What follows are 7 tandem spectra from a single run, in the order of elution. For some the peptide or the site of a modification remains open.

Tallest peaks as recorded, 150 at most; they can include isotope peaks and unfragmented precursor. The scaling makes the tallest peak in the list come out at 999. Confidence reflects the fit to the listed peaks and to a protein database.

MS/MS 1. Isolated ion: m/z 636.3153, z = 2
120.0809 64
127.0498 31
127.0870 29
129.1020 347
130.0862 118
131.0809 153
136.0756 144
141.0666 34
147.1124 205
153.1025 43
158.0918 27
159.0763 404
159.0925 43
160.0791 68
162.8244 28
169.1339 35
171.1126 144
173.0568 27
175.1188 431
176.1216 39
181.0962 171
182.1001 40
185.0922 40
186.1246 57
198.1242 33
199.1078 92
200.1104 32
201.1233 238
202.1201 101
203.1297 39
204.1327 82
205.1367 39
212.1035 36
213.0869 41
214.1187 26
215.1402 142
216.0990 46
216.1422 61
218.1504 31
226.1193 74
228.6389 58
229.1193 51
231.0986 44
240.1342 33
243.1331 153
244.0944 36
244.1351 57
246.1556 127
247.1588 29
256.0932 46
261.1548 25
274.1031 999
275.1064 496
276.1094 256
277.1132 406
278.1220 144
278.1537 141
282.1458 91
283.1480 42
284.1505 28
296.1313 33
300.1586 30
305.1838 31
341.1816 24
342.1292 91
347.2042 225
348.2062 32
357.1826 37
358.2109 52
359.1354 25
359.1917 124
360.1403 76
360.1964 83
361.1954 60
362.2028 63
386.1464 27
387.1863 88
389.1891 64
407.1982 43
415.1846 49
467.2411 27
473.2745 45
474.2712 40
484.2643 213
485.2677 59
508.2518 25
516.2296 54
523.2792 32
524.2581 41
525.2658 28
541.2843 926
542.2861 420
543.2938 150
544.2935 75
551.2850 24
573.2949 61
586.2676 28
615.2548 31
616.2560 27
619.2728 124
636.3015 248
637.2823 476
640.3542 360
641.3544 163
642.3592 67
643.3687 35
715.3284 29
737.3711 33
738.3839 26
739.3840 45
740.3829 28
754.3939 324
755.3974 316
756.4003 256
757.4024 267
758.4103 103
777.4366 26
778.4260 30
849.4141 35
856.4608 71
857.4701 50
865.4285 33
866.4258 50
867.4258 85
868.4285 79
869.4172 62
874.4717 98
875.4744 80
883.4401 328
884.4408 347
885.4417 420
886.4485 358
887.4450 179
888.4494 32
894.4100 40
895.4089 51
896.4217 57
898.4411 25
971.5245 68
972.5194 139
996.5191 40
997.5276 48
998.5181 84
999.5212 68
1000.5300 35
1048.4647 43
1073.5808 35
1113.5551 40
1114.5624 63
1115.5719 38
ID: TGDIENVGHTAR with an M+2 precursor, 99%
Share of listed intensity explained: 53%
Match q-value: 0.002
Annotation:
131.08: a2
141.07: b2-H2O
158.09: y1-NH3
159.08: b2
160.08: b2 isotope
173.06: GD internal
175.12: y1
176.12: y1 isotope
186.12: NV-CO internal
201.12: DI-CO internal
214.12: NV internal
215.14: IE-CO internal
216.10: EN-CO internal
229.12: DI internal
243.13: IE internal
244.09: EN internal
244.14: IE internal isotope
246.16: y2
247.16: y2 isotope
256.09: b3-H2O
274.10: b3
347.20: y3
348.21: y3 isotope
359.19: a4
387.19: b4
415.18: GDIE internal
484.26: y4
485.27: y4 isotope
516.23: b5
524.26: y5-NH3
525.27: y5-NH3 isotope
541.28: y5
542.29: y5 isotope
543.29: y5 2nd isotope
544.29: y5 3rd isotope
640.35: y6
641.35: y6 isotope
642.36: y6 2nd isotope
737.37: y7-NH3
754.39: y7
755.40: y7 isotope
756.40: y7 2nd isotope
865.43: y8-H2O
866.43: y8-H2O isotope
867.43: y8-H2O 2nd isotope
868.43: y8-H2O 3rd isotope
883.44: y8
884.44: y8 isotope
885.44: y8 2nd isotope
886.45: y8 3rd isotope
996.52: y9
997.53: y9 isotope

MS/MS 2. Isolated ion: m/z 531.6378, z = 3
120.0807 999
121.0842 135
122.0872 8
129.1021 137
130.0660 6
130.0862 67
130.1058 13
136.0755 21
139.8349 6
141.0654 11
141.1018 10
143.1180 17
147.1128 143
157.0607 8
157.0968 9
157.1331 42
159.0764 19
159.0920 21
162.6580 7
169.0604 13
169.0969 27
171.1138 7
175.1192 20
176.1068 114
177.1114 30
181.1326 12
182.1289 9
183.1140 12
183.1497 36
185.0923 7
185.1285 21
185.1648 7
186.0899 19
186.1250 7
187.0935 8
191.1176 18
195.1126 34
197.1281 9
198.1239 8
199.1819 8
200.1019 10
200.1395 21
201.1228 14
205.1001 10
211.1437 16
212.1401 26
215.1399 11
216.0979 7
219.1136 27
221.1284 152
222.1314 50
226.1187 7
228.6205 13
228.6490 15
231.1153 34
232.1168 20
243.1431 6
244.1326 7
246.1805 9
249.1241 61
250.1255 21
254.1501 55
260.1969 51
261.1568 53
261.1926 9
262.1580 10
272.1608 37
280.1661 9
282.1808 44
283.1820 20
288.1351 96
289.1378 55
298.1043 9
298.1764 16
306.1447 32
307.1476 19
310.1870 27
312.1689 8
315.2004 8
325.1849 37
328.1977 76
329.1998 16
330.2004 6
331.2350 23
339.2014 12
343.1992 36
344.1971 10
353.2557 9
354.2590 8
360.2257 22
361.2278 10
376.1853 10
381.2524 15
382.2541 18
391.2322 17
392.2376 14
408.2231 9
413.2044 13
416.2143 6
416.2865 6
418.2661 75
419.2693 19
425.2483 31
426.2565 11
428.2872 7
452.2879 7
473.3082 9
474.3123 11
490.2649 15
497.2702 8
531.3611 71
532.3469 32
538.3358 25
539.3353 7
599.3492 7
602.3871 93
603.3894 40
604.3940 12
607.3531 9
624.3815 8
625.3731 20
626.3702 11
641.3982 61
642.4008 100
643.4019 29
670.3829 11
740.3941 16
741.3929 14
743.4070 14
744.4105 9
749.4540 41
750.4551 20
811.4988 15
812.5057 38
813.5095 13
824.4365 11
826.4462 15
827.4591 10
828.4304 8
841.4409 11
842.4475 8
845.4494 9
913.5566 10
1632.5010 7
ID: KAQPLSDTFALSAIK with an M+3 precursor, 99%
Share of listed intensity explained: 64%
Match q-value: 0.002
Annotation:
120.08: imm F
121.08: imm F isotope
122.09: imm F 2nd isotope
129.10: y1-H2O
130.09: y1-NH3
130.11: y1-H2O isotope
141.07: SA-H2O internal
147.11: y1
157.13: AL-CO internal
159.08: SA internal
182.13: b2-H2O
183.11: b2-NH3
183.15: PL-CO internal
185.13: AL internal
191.12: FA-CO internal
198.12: QP-CO internal
200.10: AQ internal
200.14: b2
201.12: y4-NH3 2+
211.14: PL internal
219.11: FA internal
221.13: TF-CO internal
222.13: TF-CO internal isotope
226.12: QP internal
249.12: TF internal
250.13: TF internal isotope
254.15: ALS-H2O internal
260.20: y2
261.16: b5-NH3 2+
272.16: ALS internal
280.17: PLS-H2O internal
298.18: PLS internal
310.19: b3-H2O
328.20: b3
329.20: b3 isotope
330.20: b3 2nd isotope
331.24: y3
339.20: QPL internal
343.20: ALSA internal
408.22: b4-NH3
413.20: PLSD internal
418.27: y4
419.27: y4 isotope
425.25: b4
538.34: b5
539.34: b5 isotope
602.39: y6
603.39: y6 isotope
604.39: y6 2nd isotope
607.35: b6-H2O
625.37: b6
740.39: b7
741.39: b7 isotope
749.45: y7
750.46: y7 isotope
841.44: b8
842.45: b8 isotope

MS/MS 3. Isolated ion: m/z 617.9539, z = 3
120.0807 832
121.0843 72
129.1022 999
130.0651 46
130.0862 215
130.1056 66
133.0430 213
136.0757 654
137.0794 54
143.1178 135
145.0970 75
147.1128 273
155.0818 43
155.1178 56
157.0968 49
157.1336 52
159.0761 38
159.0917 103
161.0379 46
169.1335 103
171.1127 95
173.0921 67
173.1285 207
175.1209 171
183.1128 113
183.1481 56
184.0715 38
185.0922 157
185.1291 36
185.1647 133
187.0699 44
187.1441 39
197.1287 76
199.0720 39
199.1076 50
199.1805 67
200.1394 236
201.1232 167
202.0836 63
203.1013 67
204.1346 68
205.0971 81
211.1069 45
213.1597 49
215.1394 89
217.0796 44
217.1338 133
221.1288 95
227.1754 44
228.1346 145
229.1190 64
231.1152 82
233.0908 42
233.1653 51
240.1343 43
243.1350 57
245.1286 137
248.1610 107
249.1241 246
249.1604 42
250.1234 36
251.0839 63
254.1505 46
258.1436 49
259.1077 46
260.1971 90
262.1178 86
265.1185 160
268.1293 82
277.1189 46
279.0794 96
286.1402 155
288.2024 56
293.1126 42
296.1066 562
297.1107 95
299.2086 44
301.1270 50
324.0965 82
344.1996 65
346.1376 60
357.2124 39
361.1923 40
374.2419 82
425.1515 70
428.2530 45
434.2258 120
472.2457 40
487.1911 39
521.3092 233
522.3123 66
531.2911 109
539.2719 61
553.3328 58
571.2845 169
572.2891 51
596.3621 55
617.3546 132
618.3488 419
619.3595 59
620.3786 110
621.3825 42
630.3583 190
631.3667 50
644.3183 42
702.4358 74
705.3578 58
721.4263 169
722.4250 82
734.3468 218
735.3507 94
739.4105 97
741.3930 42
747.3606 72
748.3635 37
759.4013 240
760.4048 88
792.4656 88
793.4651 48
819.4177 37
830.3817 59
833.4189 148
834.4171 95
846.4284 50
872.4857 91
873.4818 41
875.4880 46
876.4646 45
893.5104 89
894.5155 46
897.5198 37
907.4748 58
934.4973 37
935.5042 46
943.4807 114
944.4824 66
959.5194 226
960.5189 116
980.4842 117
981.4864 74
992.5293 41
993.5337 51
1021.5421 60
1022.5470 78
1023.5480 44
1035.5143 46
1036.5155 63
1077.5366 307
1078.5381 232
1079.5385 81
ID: C(cam)YTTTFPFVYHGETK with an M+1 precursor, 99%
Share of listed intensity explained: 38%
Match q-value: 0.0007
Annotation:
120.08: imm F
121.08: imm F isotope
129.10: y1-H2O
130.09: y1-NH3
130.11: y1-H2O isotope
133.04: a1
136.08: imm Y
137.08: imm Y isotope
147.11: y1
248.16: y2
296.11: a2
297.11: a2 isotope
344.20: PFV internal
425.15: b3
434.23: y4
487.19: YHGE internal
539.27: y9 2+
571.28: y5
572.29: y5 isotope
644.32: PFVYH internal
734.35: y6
735.35: y6 isotope
833.42: y7
834.42: y7 isotope
980.48: y8
981.49: y8 isotope
1077.54: y9
1078.54: y9 isotope
1079.54: y9 2nd isotope

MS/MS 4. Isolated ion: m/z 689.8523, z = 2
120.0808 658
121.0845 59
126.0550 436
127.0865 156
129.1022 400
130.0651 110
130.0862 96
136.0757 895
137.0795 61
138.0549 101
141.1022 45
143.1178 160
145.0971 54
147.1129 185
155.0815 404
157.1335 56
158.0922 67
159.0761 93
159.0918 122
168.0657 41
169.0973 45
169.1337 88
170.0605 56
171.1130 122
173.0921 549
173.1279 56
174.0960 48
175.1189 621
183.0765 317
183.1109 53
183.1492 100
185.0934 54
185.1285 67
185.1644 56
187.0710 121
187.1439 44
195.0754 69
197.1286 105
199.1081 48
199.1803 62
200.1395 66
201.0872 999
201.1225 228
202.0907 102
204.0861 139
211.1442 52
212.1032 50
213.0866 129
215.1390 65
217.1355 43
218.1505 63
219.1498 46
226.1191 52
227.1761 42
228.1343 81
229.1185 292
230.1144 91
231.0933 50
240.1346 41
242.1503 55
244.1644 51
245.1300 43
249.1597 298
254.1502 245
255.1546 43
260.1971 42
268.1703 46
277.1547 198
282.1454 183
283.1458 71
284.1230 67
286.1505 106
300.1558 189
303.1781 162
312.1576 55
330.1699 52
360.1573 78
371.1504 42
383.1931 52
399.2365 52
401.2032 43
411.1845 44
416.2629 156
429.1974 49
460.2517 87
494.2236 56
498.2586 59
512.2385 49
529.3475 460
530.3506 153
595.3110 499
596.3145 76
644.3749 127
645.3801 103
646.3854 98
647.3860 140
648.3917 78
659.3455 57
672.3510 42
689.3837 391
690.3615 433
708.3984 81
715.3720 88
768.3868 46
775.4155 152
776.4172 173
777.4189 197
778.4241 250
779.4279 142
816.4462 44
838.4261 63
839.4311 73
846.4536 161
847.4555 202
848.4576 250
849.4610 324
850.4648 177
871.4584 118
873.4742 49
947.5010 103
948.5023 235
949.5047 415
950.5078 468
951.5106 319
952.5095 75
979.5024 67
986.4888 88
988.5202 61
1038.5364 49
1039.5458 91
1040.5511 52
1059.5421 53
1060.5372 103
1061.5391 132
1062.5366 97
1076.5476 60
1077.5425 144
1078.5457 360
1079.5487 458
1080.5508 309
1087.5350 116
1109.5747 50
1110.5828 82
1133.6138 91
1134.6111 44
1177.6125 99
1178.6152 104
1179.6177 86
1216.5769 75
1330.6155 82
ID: EAVETAMDLLQR with an M+3 precursor, 99%
Share of listed intensity explained: 41%
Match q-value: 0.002
Annotation:
158.09: y1-NH3
173.09: a2
174.10: a2 isotope
175.12: y1
183.08: b2-H2O
201.09: b2
202.09: b2 isotope
282.15: b3-H2O
283.15: b3-H2O isotope
286.15: y2-NH3
300.16: b3
303.18: y2
312.16: VET-H2O internal
330.17: VET internal
360.16: MDL internal
399.24: y3-NH3
401.20: a4
411.18: b4-H2O
416.26: y3
429.20: b4
512.24: b5-H2O
529.35: y4
530.35: y4 isotope
644.37: y5
645.38: y5 isotope
646.39: y5 2nd isotope
647.39: y5 3rd isotope
775.42: y6
776.42: y6 isotope
777.42: y6 2nd isotope
778.42: y6 3rd isotope
846.45: y7
847.46: y7 isotope
848.46: y7 2nd isotope
849.46: y7 3rd isotope
947.50: y8
948.50: y8 isotope
949.50: y8 2nd isotope
950.51: y8 3rd isotope
1076.55: y9
1077.54: y9 isotope
1078.55: y9 2nd isotope
1079.55: y9 3rd isotope

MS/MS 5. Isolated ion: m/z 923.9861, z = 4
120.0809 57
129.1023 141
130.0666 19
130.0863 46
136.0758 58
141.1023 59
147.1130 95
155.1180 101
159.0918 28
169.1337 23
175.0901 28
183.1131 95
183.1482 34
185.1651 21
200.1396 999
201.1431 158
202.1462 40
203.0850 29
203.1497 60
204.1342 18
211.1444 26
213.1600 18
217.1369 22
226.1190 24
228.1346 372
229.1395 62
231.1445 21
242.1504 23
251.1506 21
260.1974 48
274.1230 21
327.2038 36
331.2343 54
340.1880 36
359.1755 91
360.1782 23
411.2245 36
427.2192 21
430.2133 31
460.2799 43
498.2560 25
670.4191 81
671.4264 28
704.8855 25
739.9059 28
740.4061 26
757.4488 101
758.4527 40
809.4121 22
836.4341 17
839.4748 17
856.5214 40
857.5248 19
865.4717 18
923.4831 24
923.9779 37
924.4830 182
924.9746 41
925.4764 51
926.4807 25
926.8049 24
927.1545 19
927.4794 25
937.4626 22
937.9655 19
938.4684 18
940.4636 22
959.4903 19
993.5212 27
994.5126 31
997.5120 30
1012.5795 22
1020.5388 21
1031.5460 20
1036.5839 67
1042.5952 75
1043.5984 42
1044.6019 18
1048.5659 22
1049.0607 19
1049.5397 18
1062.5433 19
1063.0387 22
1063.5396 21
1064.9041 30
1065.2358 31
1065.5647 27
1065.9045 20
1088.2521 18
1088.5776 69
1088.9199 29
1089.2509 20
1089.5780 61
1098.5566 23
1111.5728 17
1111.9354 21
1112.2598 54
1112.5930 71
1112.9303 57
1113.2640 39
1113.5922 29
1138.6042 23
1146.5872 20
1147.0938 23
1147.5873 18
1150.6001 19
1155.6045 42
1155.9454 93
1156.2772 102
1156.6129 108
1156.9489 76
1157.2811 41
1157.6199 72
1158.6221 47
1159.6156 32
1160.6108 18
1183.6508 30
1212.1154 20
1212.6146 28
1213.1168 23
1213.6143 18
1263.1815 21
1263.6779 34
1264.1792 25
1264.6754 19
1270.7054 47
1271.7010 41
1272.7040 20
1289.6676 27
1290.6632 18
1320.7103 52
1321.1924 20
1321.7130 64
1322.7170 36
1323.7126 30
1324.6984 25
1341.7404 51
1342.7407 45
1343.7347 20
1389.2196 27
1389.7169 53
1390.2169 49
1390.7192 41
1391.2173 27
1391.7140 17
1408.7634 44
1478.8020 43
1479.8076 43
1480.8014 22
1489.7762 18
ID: NIMAATLTVHDHLVHFYHLHALDWVSPIEALK with an M+1 precursor, 80%; alternatively NIMAATLTVHDHLVHFYHLHALDWVSPLEALK with an M+1 precursor, 15%
The I/L forms fit the peaks equally well.
Annotation (best match):
120.08: imm F
129.10: y1-H2O
130.09: y1-NH3
136.08: imm Y
147.11: y1
159.09: imm W
175.09: MA-CO internal
183.15: PI-CO internal
185.17: LV-CO internal
200.14: a2
201.14: a2 isotope
202.15: a2 2nd isotope
203.09: MA internal
211.14: PI internal
213.16: LV internal
228.13: b2
229.14: b2 isotope
251.15: HL internal
260.20: y2
274.12: MAA internal
331.23: y3
340.19: PIE internal
359.18: b3
360.18: b3 isotope
411.22: PIEA internal
427.22: SPIE internal
430.21: b4
460.28: y4
670.42: y6
671.43: y6 isotope
739.91: y13 2+
740.41: y13 2+ isotope
757.45: y7
758.45: y7 isotope
856.52: y8
857.52: y8 isotope
1042.60: y9
1043.60: y9 isotope
1044.60: y9 2nd isotope
1088.25: y28 3+
1088.58: y18 2+
1111.94: y29 3+
1155.60: y30 3+
1155.95: y30 3+ isotope
1156.28: y30 3+ 2nd isotope
1156.61: y30 3+ 3rd isotope
1263.18: y21 2+
1263.68: y21 2+ isotope
1264.18: y21 2+ 2nd isotope
1264.68: y21 2+ 3rd isotope
1270.71: y11
1271.70: y11 isotope
1272.70: y11 2nd isotope
1341.74: y12
1342.74: y12 isotope
1343.73: y12 2nd isotope
1389.22: y23 2+
1389.72: y23 2+ isotope
1390.22: y23 2+ 2nd isotope
1390.72: y23 2+ 3rd isotope
1478.80: y13
1479.81: y13 isotope
1480.80: y13 2nd isotope

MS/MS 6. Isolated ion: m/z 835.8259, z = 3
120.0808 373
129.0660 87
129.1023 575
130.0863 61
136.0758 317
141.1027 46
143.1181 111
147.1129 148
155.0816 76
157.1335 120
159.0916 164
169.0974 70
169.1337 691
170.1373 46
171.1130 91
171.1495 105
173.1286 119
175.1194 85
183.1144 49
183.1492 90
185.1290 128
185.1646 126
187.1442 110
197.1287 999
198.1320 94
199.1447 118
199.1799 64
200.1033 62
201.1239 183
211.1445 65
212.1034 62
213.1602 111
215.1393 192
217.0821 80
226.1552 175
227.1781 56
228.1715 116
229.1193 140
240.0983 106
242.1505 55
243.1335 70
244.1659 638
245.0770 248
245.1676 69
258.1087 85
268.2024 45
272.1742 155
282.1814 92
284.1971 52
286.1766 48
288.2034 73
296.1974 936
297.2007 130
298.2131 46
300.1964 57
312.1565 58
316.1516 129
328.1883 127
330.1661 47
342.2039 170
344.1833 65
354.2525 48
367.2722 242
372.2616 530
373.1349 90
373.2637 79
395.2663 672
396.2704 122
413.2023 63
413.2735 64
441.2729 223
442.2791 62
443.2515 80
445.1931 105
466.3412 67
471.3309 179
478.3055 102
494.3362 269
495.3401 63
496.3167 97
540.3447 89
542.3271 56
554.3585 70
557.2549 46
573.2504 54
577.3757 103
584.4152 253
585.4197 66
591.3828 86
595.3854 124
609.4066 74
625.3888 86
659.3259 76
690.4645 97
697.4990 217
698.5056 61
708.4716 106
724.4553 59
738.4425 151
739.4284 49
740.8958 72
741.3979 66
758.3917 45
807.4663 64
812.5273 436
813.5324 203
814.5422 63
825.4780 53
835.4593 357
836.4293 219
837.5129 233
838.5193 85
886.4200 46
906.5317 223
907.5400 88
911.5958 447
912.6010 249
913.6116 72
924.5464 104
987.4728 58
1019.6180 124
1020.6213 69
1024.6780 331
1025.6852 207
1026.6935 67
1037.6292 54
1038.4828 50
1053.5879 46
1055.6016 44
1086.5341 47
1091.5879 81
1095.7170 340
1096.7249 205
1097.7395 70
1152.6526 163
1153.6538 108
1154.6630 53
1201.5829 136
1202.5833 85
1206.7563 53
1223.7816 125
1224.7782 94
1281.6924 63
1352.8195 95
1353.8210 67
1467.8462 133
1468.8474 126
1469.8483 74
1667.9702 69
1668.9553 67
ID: VPVVVTLESLDEQALVDILVKPK with an M+1 precursor, 80%; alternatively PVVVVTLESLDEQALVDILVKPK with an M+1 precursor, 20%
The peaks leave doubt about the order of one residue pair.
Annotation (best match):
129.10: y1-H2O
130.09: y1-NH3
147.11: y1
157.13: AL-CO internal
169.13: a2
170.14: a2 isotope
171.15: VV-CO internal
173.13: VT-CO internal
183.11: VT-H2O internal
185.13: AL internal
185.16: LV-CO internal
187.14: TL-CO internal
197.13: b2
198.13: b2 isotope
199.14: VV internal
199.18: IL-CO internal
200.10: QA internal
201.12: VT internal
213.16: LV internal
215.14: TL internal
217.08: ES internal
226.16: y2-H2O
227.18: IL internal
228.17: VK internal
229.12: LD internal
240.10: EQ-H2O internal
243.13: LE internal
244.17: y2
245.08: DE internal
245.17: y2 isotope
258.11: EQ internal
268.20: a3
284.20: y5-NH3 2+
296.20: b3
297.20: b3 isotope
298.21: VVV internal
312.16: LES-H2O internal
316.15: SLD internal
328.19: LVD internal
330.17: LES internal
342.20: DIL internal
344.18: TLE internal
354.25: y3-H2O
367.27: a4
372.26: y3
373.13: DEQ internal
373.26: y3 isotope
395.27: b4
396.27: b4 isotope
441.27: LVDI internal
442.28: LVDI internal isotope
443.25: VTLE internal
445.19: ESLD internal
466.34: a5
471.33: y4
494.34: b5
495.34: b5 isotope
496.32: PVVVT internal
577.38: b6-H2O
584.42: y5
585.42: y5 isotope
595.39: b6
690.46: b7-H2O
697.50: y6
698.51: y6 isotope
708.47: b7
812.53: y7
813.53: y7 isotope
814.54: y7 2nd isotope
825.48: y15-H2O 2+
837.51: b8
838.52: b8 isotope
906.53: b9-H2O
907.54: b9-H2O isotope
911.60: y8
912.60: y8 isotope
913.61: y8 2nd isotope
924.55: b9
1019.62: b10-H2O
1020.62: b10-H2O isotope
1024.68: y9
1025.69: y9 isotope
1026.69: y9 2nd isotope
1037.63: b10
1055.60: y19 2+
1095.72: y10
1096.72: y10 isotope
1152.65: b11
1153.65: b11 isotope
1154.66: b11 2nd isotope
1206.76: y11-NH3
1223.78: y11
1224.78: y11 isotope
1281.69: b12
1352.82: y12
1353.82: y12 isotope
1467.85: y13
1468.85: y13 isotope
1469.85: y13 2nd isotope
1667.97: y15

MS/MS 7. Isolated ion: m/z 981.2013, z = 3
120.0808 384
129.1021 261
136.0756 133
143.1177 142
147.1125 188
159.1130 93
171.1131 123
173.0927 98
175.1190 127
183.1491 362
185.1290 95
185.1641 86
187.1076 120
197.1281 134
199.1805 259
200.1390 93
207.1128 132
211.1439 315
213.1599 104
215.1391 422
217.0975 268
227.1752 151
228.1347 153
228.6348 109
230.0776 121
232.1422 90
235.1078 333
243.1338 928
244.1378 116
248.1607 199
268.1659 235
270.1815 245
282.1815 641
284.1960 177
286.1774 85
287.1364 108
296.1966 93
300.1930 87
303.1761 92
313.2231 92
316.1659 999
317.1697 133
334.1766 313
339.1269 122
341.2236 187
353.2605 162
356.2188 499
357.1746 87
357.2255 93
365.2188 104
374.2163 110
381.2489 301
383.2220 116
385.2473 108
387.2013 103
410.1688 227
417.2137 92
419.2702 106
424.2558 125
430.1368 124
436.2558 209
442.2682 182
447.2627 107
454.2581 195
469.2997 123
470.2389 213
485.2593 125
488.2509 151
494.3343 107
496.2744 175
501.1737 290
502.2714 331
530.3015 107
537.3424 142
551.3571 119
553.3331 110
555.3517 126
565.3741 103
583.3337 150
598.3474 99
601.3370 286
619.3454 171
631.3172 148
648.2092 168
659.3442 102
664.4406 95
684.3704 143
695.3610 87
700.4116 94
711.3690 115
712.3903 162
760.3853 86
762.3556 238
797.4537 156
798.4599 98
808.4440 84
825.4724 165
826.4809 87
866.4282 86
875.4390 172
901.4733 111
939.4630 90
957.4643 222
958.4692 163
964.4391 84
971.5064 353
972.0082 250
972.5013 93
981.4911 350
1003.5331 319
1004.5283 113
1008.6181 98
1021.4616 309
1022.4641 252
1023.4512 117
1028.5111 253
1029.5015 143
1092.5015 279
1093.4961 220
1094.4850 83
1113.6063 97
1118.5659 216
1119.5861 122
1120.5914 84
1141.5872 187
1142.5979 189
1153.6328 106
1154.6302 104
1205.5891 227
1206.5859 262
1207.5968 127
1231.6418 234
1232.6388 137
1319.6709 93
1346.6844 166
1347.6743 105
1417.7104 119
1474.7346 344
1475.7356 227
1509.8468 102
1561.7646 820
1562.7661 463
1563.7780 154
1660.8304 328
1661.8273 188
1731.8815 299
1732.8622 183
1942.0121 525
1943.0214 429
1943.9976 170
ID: IEIIENLLNKVDNLIIAGGM(ox)TYTFTK with an M+2 precursor, 98%
Share of listed intensity explained: 27%
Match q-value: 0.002
Annotation:
120.08: imm F
129.10: y1-H2O
136.08: imm Y
147.11: y1
215.14: a2
243.13: b2
244.14: b2 isotope
248.16: y2
356.22: b3
357.17: IEN internal
357.23: b3 isotope
469.30: b4
485.26: EIIE internal
496.27: y4
598.35: b5
659.34: y5
695.36: b6-NH3
712.39: b6
760.39: y6
808.44: b7-NH3
825.47: b7
826.48: b7 isotope
957.46: y9-CH4SO
958.47: y9-CH4SO isotope
964.44: y8
1021.46: y9
1022.46: y9 isotope
1028.51: y10-CH4SO
1092.50: y10
1093.50: y10 isotope
1141.59: y11-CH4SO
1142.60: y11-CH4SO isotope
1205.59: y11
1206.59: y11 isotope
1207.60: y11 2nd isotope
1660.83: y15
1661.83: y15 isotope

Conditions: Enzyme used for proteolysis: trypsin. The measurements used Q Exactive HF as the mass spectrometer and HCD for fragmentation.